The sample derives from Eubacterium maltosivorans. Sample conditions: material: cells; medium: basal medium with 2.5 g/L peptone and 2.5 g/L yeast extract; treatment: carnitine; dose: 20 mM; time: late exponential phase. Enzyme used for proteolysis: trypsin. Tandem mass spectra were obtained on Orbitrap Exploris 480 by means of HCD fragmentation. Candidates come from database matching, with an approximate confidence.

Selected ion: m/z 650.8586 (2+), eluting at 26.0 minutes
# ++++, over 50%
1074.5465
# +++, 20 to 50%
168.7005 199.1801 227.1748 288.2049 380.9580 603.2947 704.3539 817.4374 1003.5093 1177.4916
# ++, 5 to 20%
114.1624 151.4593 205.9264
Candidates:
1. LLAGELTAEDLR | probable
PTMs: none; Calculated monoisotopic mass: 1299.7034 Da; Precursor neutral mass: 1299.703 Da
What each peak is: a2 at 199.1801, b2 at 227.1748, y2 at 288.2049, y6 at 704.3539, y7 at 817.4374, y9 at 1003.5093, y10 at 1074.5465